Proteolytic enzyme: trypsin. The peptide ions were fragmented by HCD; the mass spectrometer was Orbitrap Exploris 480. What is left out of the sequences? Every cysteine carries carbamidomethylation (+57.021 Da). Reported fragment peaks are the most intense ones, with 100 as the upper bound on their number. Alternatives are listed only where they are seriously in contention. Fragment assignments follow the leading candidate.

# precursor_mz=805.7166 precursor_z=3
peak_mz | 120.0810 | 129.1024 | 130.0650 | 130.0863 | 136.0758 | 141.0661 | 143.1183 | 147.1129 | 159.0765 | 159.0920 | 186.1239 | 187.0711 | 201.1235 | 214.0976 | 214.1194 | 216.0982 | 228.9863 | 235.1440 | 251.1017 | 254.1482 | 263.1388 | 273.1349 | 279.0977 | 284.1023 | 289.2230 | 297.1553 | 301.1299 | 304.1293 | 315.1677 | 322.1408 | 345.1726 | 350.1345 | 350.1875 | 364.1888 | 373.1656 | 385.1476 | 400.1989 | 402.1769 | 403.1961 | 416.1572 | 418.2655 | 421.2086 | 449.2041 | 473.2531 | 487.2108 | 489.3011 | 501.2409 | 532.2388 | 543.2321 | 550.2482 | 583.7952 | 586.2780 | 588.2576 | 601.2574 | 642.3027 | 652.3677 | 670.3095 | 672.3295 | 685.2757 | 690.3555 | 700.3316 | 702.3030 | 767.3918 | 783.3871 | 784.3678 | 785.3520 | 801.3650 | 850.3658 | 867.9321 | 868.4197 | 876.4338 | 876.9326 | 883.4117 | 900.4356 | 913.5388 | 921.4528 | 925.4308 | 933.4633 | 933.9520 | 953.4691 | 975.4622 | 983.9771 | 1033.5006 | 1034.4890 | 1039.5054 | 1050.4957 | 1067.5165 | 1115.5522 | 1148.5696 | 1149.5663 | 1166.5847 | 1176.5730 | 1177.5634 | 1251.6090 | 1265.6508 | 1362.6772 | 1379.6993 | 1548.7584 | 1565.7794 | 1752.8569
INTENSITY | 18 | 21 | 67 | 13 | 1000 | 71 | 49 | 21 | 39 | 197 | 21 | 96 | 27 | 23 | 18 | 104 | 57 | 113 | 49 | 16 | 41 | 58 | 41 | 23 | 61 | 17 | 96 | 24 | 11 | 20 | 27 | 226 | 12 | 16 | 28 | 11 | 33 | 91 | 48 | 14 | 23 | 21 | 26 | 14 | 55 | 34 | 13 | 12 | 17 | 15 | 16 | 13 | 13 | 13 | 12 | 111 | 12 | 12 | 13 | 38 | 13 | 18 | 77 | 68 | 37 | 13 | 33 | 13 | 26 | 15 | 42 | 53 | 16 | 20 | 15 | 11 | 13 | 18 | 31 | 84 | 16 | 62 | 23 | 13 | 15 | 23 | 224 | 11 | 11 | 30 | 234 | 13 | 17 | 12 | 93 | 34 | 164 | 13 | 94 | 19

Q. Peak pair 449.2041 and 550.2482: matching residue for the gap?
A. The gap equals 101.0441 and corresponds to threonine (T), which has a residue mass of 101.0477.

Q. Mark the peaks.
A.
  147.1129 y1 +K
  289.2230 y2 +K(+14.02)
  418.2655 y3 +E
  489.3011 y4 +A
  652.3677 y5 +Y
  767.3918 y6 +D
  953.4691 y7 +W
  1067.5165 y8 +N
  1166.5847 y9 +V
  583.7952 y9++
  1265.6508 y10 +V
  1379.6993 y11 +N
  690.3555 y11++
  1565.7794 y12 +W
  783.3871 y12++
  876.4338 y13++ +W
  933.4633 y14++ +N
  983.9771 y15++ +T
  1033.5006 y16++ +V
  187.0711 b2 +AD
  350.1345 b3 +Y
  449.2041 b4 +V
  550.2482 b5 +T
  850.3658 b7 +NW
  129.1024 y1-H2O
  130.0863 y1-NH3
  201.1235 y3-NH3++
  1050.4957 y8-NH3
  1148.5696 y9-H2O
  1149.5663 y9-NH3
  1362.6772 y11-NH3
  1548.7584 y12-NH3
  867.9321 y13-NH3++
  975.4622 y15-NH3++
  532.2388 b5-H2O
  159.0765 a2
  322.1408 a3
  421.2086 a4
  186.1239 NV-CO internal
  214.1194 NV internal
  216.0982 TN internal
  235.1440 YV-CO internal
  251.1017 DY-CO internal
  263.1388 YV internal
  273.1349 NW-CO internal
  279.0977 DY internal
  297.1553 VTN-H2O internal
  301.1299 NW internal
  315.1677 VTN internal
  345.1726 WW-CO internal
  364.1888 YVT internal
  373.1656 WW internal
  400.1989 WNV internal
  402.1769 TNW internal
  416.1572 NWD internal
  487.2108 NWW internal
  586.2780 WWNV internal
  588.2576 TNWW internal
  136.0758 Y immonium
  159.0920 W immonium
  876.9326 y13++ M+1

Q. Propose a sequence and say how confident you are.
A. {"ADYVTNWWNVVNWDYAEK(+14.02)K": "highly likely"}

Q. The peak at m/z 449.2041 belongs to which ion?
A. The peak at m/z 449.2041 comes from b4, that is, the first 4 residues (ADYV), charge 1+.

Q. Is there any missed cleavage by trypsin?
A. Zero missed sites.

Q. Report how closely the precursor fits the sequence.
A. By calculation the m/z is 805.7183, which means an error of -2.1 ppm.